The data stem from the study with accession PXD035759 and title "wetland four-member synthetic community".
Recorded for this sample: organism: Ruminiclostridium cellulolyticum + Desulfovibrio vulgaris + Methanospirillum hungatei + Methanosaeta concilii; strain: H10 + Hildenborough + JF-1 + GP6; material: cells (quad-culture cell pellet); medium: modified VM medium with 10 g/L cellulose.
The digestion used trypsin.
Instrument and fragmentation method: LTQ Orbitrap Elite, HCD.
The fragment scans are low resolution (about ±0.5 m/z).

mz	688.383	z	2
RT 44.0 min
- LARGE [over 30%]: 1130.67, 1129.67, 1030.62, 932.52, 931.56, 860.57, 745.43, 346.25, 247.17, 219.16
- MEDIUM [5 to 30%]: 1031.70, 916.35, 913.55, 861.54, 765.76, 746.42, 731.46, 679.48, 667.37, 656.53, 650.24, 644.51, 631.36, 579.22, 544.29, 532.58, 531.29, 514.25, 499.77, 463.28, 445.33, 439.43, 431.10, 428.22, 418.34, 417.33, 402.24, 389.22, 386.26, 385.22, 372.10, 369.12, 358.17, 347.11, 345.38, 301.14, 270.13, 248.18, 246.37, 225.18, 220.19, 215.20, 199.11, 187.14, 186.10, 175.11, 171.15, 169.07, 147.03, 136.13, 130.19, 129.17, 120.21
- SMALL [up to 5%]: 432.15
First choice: FVVVADTLENIR, secure, 99%
PTMs: none
Calculated monoisotopic mass: 1374.7507 Da
Matched intensity: 70%
Source protein: Uncharacterized protein (Ccel_3303, B8I136)
Protein positions: 53-64
Taxon: Ruminiclostridium cellulolyticum
Marked peaks: 175.11 is y1, 219.16 is a2, 247.17 is b2, 346.25 is b3, 385.22 is y3-NH3, 402.24 is y3, 417.33 is a4, 445.33 is b4, 514.25 is y4-NH3, 531.29 is y4, 631.36 is b6, 644.51 is y5, 679.48 is parent-H2O^2+, 745.43 is y6, 746.42 is y6 iso1, 860.57 is y7, 861.54 is y7 iso1, 913.55 is y8-H2O, 931.56 is y8, 932.52 is y8 iso1, 1030.62 is y9, 1031.70 is y9 iso1, 1129.67 is y10, 1130.67 is y10 iso1